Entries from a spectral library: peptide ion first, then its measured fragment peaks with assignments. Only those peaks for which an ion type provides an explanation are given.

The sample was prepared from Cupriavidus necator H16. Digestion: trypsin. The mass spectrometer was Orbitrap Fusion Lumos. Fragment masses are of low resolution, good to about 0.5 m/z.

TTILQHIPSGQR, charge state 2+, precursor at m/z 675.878
175.06=35 y1 or a2
298.11=21 b3-H2O
544.18=100 y5
657.23=21 y6
694.33=24 b6
794.34=62 y7
795.33=35 y7 isotope
922.41=59 y8
991.62=17 b9
Chance of being right: 0.98

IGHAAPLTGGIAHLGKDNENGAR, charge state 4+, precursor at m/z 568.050
280.04=36 a3
379.18=31 b4
450.14=100 b5
494.74=46 b11++
547.20=47 b6
563.48=49 prec-H2O++++
575.18=37 y17+++ or b18+++
605.70=66 y11++
641.12=37 y12++
660.25=65 y6 or b7
726.28=40 y14++
755.25=75 y15++
805.28=59 y16++ or b17++
875.33=53 b10
960.37=51 y9
Chance of being right: 0.99